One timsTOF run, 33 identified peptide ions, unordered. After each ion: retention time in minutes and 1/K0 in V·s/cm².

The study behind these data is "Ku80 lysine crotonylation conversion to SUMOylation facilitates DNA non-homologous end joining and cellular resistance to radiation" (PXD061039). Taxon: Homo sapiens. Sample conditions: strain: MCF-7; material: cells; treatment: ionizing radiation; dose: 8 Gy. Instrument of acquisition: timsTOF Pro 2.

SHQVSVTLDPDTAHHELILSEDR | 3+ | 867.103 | 33.9 min | 1.009
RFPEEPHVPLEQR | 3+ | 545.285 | 23.2 min | 0.878
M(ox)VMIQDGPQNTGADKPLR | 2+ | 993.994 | 19.7 min | 1.170
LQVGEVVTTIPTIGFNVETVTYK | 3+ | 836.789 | 79.9 min | 1.087
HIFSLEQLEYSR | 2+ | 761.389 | 43.2 min | 1.044
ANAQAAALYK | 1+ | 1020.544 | 8.1 min | 1.154
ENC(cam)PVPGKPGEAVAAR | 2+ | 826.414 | 9.5 min | 1.055
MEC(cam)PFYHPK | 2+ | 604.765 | 13.1 min | 0.924
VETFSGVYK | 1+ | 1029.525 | 18.6 min | 1.067
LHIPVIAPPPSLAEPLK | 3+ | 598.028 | 62.8 min | 0.801
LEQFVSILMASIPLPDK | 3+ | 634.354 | 88.1 min | 0.922
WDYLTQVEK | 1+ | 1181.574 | 35.3 min | 1.247
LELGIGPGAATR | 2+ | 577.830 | 32.8 min | 0.916
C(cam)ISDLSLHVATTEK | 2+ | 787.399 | 28.9 min | 1.071
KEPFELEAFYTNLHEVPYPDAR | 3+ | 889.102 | 63.7 min | 0.995
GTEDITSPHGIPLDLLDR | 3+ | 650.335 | 58.8 min | 0.844
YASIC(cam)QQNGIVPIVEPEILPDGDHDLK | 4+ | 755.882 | 67.4 min | 1.050
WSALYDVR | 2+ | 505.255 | 32.3 min | 0.849
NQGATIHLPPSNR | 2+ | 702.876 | 12.2 min | 0.992
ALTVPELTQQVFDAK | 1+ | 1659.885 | 65.1 min | 0.843
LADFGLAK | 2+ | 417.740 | 26.0 min | 0.782
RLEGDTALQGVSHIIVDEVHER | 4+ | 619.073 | 49.3 min | 0.898
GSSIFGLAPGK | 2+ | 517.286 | 35.6 min | 0.862
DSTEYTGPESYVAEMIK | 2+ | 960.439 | 67.3 min | 1.128
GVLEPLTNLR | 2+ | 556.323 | 43.6 min | 0.912
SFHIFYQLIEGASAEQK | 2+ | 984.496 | 62.6 min | 1.184
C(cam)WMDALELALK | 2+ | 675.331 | 78.8 min | 0.985
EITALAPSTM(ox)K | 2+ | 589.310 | 16.7 min | 0.910
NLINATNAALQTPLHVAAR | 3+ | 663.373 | 50.7 min | 0.985
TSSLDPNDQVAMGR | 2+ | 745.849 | 19.6 min | 1.012
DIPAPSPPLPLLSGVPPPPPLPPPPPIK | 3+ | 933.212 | 85.1 min | 0.993
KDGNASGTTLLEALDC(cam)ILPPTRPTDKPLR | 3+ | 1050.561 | 68.8 min | 1.089
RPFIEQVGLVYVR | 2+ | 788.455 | 48.9 min | 1.083